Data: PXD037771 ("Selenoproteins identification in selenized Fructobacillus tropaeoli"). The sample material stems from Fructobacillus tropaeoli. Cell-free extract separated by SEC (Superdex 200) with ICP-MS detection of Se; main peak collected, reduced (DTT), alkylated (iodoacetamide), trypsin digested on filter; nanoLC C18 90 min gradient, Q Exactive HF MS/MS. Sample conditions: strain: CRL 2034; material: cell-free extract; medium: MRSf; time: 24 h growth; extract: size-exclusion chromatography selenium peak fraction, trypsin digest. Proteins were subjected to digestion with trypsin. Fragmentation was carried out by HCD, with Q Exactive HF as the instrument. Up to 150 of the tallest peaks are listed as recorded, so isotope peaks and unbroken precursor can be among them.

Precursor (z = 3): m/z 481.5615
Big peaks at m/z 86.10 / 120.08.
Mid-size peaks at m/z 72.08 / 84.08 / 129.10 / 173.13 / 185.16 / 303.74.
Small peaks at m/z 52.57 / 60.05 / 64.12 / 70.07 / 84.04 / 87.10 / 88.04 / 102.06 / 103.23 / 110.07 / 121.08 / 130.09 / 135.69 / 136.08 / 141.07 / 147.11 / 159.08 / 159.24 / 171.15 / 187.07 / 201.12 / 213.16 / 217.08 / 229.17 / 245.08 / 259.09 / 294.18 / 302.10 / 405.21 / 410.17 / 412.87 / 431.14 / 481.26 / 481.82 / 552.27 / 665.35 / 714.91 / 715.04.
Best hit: GEDEIFSLEEFK
Assignment confidence: very high
Calculated monoisotopic mass: 1441.6613 Da
Error: +1.0 ppm
Bonds covered: 6 of 11
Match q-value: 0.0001
From protein: Glutamate--tRNA ligase (gltX, A0ABM9N0E0)
Protein positions: 298-309
Protein's organism: Fructobacillus tropaeoli
Measured neutral mass: 1441.663 Da
Peak identities: imm(S) at 60.05, imm(E-H2O) at 84.04, imm(K-NH3) at 84.08, imm(L/I) at 86.10, imm(L/I) iso1 at 87.10, imm(D) at 88.04, imm(E) at 102.06, imm(F) at 120.08, imm(F) iso1 at 121.08, y(1)-H2O at 129.10, y(1)-NH3 at 130.09, y(1) at 147.11, a(2) at 159.08, internal-SL-CO at 173.13, b(2) at 187.07, internal-SL at 201.12, internal-ED-CO at 217.08, internal-ED at 245.08, internal-EE at 259.09, y(2) at 294.18, b(3) at 302.10, y(3)-H2O at 405.21, y(4) at 552.27, y(5) at 665.35